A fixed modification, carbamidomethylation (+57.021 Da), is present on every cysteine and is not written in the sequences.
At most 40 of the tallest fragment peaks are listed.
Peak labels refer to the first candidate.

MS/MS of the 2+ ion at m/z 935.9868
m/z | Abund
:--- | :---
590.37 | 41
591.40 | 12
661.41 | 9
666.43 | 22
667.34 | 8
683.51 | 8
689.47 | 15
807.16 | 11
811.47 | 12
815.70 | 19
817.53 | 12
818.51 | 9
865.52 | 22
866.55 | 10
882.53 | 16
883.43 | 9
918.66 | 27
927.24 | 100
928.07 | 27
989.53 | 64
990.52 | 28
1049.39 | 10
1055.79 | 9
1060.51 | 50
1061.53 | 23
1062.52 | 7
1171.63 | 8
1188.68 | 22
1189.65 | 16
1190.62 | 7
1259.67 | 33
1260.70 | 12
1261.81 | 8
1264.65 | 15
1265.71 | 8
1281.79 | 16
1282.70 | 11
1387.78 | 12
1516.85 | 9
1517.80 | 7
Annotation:
m/z 590.37: y5
m/z 689.47: y6
m/z 817.53: y7
m/z 989.53: y9
m/z 1060.51: y10
m/z 1188.68: y11
m/z 1259.67: y12
m/z 1387.78: y13
m/z 1516.85: y14
m/z 815.70: y15(2+)
m/z 683.51: b6
m/z 811.47: b7
m/z 882.53: b8
m/z 1281.79: b12
m/z 1171.63: y11-17
m/z 666.43: b6-17
m/z 865.52: b8-17
m/z 1264.65: b12-17
m/z 927.24: precursor-18(2+)
m/z 591.40: y5 isotope
m/z 667.34: b6-17 isotope
m/z 866.55: b8-17 isotope
m/z 883.43: b8 isotope
m/z 990.52: y9 isotope
m/z 1061.53: y10 isotope
m/z 1189.65: y11 isotope
m/z 1260.70: y12 isotope
m/z 1265.71: b12-17 isotope
m/z 1282.70: b12 isotope
m/z 1517.80: y14 isotope
Assignment: QILEQAQAGDQVGCLIK 99%
Mods: only the fixed ones
Chemical formula: C79H135N23O27S
Monoisotopic mass: 1869.9618 Da
Precursor mass error: -1.5 ppm
Share of listed intensity explained: 84%
Bonds covered: 10 of 16
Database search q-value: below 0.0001
Observed mass: 1869.959 Da
Order taken from the database: Q1-I2, G9-D10, G13-K17

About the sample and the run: Species: Magallana gigas. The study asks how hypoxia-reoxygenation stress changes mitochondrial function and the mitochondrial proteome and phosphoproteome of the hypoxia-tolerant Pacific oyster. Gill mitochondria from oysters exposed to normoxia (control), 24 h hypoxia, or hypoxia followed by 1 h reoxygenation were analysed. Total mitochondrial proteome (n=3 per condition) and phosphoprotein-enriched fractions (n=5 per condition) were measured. The sample: material: gill mitochondria; extract: phosphoprotein-enriched mitochondrial proteins. The protease here was trypsin. Fragments were measured at unit resolution, so match them within 0.5 m/z.